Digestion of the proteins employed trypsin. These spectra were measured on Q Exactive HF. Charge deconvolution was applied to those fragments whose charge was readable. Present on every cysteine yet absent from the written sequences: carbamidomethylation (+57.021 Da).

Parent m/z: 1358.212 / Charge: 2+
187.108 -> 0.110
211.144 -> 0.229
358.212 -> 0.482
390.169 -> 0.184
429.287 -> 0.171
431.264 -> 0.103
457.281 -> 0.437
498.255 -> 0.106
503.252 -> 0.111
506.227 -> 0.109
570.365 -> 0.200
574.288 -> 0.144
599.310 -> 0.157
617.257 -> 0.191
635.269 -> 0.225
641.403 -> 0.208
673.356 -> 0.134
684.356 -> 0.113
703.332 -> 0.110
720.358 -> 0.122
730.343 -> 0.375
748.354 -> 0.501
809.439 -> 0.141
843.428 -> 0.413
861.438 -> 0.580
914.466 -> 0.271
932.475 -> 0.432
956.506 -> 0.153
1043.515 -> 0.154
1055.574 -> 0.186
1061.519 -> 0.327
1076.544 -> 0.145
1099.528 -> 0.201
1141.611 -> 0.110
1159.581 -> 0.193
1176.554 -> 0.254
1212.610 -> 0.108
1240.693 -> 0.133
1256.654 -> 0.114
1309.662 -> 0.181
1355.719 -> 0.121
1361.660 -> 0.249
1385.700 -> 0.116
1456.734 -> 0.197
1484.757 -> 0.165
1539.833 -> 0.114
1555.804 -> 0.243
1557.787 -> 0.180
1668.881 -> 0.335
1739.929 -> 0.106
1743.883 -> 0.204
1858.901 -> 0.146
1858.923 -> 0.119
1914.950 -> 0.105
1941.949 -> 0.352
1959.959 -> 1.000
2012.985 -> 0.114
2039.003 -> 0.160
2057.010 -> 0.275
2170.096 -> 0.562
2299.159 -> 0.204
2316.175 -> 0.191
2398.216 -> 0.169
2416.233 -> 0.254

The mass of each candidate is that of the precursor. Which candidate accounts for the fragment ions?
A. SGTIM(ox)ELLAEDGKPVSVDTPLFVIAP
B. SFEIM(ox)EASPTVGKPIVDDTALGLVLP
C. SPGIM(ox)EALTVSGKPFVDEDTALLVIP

A, that is, SGTIM(ox)ELLAEDGKPVSVDTPLFVIAP. The matched b and y ions number 16 for A, 0 for B and 1 for C.

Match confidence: confident
Matched peaks:
ion	m/z
y2	187.108
b5	506.227
b6	635.269
b7	748.354
b8	861.438
b9	932.475
b10	1061.519
b11	1176.554
b13	1361.660
b15	1557.787
b17	1743.883
b18	1858.901
b19	1959.959
b20	2057.010
b21	2170.096
b23	2416.233
b6-H2O	617.257
b7-CH4SO	684.356
b7-H2O	730.343
b8-H2O	843.428
b9-H2O	914.466
b10-H2O	1043.515
b19-H2O	1941.949
b20-H2O	2039.003
b21-H2O++	1076.544
b22-H2O	2299.159
b23-H2O	2398.216
b24-NH3++	1256.654
a7	720.358
int PL	211.144
int PLF	358.212
int IM(ox)E	390.169
int FVIA	431.264
int PLFV	457.281
int PVSVD	498.255
int IM(ox)EL	503.252
int PLFVI	570.365
int PLFVIA	641.403